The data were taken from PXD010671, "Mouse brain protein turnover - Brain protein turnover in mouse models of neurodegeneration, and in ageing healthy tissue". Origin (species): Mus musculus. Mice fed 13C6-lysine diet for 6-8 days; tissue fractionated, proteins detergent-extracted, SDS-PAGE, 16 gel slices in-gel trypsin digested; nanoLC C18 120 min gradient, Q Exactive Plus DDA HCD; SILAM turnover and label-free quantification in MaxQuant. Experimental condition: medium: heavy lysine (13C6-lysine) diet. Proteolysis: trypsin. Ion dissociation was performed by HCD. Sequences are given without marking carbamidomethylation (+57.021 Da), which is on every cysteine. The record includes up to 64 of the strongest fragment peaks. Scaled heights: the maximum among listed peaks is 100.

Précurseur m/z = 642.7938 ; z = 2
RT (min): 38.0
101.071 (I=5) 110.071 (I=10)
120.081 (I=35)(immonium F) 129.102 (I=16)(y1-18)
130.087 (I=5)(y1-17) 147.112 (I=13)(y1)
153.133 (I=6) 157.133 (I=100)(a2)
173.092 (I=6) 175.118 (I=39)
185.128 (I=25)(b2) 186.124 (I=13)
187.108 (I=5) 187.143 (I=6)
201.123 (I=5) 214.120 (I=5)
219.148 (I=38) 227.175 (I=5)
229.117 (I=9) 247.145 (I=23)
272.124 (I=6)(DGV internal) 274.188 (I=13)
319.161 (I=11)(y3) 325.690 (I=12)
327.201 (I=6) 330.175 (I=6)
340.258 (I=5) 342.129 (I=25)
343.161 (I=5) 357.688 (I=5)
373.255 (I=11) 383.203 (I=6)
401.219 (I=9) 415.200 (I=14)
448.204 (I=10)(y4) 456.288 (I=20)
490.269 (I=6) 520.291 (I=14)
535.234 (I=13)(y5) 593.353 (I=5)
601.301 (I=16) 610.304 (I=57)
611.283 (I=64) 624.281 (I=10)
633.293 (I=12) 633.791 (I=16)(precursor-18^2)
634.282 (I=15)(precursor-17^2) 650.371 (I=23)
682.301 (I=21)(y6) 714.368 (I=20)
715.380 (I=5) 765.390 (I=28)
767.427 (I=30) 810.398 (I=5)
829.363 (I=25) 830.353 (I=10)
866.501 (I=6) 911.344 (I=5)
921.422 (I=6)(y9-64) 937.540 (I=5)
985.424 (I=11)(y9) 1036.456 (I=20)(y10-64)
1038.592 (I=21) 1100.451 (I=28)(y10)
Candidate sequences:
* AIDGVM(+15.99)FSEGDK (0.99)
Formula: C54H85N13O21S; Calculated mass: 1283.5704 Da; Precursor error: +2.1 ppm; Explained intensity: 34%; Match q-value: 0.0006; Organism: Mus musculus; Measured neutral mass: 1283.573 Da; Residues whose order the peaks leave open: A1-I2, G4-M6, G10-D11